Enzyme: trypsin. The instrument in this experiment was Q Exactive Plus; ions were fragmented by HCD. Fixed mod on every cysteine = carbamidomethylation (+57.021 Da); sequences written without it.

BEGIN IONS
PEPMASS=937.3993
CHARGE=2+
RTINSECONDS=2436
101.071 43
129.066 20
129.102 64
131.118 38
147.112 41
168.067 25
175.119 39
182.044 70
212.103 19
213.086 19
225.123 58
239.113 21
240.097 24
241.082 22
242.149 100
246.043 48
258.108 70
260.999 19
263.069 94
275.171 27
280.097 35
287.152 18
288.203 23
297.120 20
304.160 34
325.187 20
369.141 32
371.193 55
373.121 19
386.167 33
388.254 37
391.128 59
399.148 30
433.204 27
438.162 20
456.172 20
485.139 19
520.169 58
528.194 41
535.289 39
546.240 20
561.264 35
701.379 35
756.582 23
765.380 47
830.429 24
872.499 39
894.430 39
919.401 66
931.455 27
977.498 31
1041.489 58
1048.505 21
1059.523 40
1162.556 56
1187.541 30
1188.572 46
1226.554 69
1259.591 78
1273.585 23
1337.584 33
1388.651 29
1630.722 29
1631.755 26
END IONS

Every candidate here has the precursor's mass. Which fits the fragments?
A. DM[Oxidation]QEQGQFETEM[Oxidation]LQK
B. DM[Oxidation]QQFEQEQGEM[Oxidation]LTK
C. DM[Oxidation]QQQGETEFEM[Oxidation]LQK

The peptide is DM[Oxidation]QEQGQFETEM[Oxidation]LQK (A). The matched b and y ions number 10 for A, 3 for B and 7 for C.

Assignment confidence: 99%
Interpreted peaks:
101.071,imm(Q)
129.102,y(1)-H2O
147.112,y(1)
263.069,b(2)
275.171,y(2)
373.121,b(3)-H2O
386.167,internal QEQ
388.254,y(3)
391.128,b(3)
456.172,b(4)-CH4SO
520.169,b(4)
535.289,y(4)
701.379,y(6)-CH4SO
765.380,y(6)
830.429,y(7)-CH4SO
894.430,y(7)
977.498,y(8)-CH4SO
1041.489,y(8)